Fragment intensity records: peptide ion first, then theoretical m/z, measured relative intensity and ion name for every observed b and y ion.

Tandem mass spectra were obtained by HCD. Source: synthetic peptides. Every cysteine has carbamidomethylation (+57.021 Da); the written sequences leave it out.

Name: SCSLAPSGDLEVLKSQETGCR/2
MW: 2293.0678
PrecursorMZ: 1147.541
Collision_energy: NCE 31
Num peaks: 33
175.119 7 y1
248.070 15 b2
335.102 23 b3
392.171 5 y3
448.186 9 b4
493.219 11 y4
519.223 9 b5
622.261 6 y5
653.825 2 y11(2+)
710.367 6 y12(2+)
750.320 7 y6
796.391 5 y14(2+)
837.352 36 y7
839.907 4 y15(2+)
888.433 100 y16(2+)
923.952 31 y17(2+)
965.447 22 y8
980.494 6 y18(2+)
988.440 1 b10
1024.010 7 y19(2+)
1078.531 29 y9
1104.025 1 y20(2+)
1177.599 20 y10
1216.551 3 b12
1306.642 11 y11
1329.635 2 b13
1419.726 17 y12
1534.753 4 y13
1591.774 6 y14
1678.807 7 y15
1775.859 91 y16
1801.864 1 b17
1846.896 10 y17

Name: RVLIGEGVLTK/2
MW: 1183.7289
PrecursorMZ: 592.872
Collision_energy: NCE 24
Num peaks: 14
147.113 40 y1
248.160 71 y2
361.245 25 y3
363.219 9 b7(2+)
412.753 10 b8(2+)
469.295 16 b9(2+)
482.345 9 b4
517.334 20 y5
519.819 25 b10(2+)
668.409 20 b6
725.430 23 b7
824.499 73 b8
937.583 100 b9
1038.631 70 b10

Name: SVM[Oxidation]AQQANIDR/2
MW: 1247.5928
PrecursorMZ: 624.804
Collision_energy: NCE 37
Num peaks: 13
175.119 71 y1
187.108 44 b2
290.146 18 y2
334.143 38 b3
403.230 14 y3
405.180 8 b4
517.273 28 y4
533.239 1 b5
588.310 61 y5
716.369 72 y6
844.427 56 y7
915.464 100 y8
1062.500 10 y9

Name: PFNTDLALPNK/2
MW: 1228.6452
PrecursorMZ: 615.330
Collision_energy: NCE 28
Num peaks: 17
147.113 12 y1
245.128 40 b2
261.156 5 y2
358.208 100 y3
359.171 19 b3
460.219 8 b4
471.293 18 y4
542.330 12 y5
575.246 20 b5
655.414 12 y6
688.330 8 b6
759.367 17 b7
770.441 15 y7
871.488 25 y8
872.451 22 b8
985.531 76 y9
1132.600 31 y10